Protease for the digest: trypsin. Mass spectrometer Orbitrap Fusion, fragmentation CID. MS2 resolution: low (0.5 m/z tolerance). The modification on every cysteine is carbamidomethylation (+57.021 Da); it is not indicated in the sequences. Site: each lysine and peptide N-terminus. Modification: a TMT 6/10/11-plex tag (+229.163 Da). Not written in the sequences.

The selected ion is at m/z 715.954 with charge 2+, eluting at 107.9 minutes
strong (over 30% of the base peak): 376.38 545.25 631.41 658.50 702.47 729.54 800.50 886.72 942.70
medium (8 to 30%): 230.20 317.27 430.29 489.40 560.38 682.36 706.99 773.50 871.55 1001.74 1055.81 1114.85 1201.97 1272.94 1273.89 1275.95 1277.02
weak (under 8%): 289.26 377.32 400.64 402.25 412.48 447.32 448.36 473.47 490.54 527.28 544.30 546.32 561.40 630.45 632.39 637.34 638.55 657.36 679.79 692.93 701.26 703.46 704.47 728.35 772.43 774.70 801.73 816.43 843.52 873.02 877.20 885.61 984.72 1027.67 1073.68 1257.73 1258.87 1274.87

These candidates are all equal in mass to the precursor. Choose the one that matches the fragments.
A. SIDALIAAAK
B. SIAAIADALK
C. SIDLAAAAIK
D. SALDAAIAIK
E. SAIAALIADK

C; SIDLAAAAIK. Matches among the b and y ions: 12 for A, 10 for B, 18 for C, 8 for D and 5 for E.

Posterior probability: 99%
Peak annotations: a1+ at 289.26; b1+ at 317.27; y1+ at 376.38; y1+ isotope at 377.32; a2+ at 402.25; b2+ at 430.29; y2+ at 489.40; y2+ isotope at 490.54; b3+ at 545.25; b3+ isotope at 546.32; y3+ at 560.38; y3+ isotope at 561.40; a4+ at 630.45; y4+ at 631.41; y4+ isotope at 632.39; b4+ at 658.50; y5+ at 702.47; y5+ isotope at 703.46; p-H2O++ at 706.99; b5+ at 729.54; a6+ at 772.43; y6+ at 773.50; y6+ isotope at 774.70; b6+ at 800.50; b7+ at 871.55; y7+ at 886.72; b8+ at 942.70; y8+ at 1001.74; b9+ at 1055.81; y9+ at 1114.85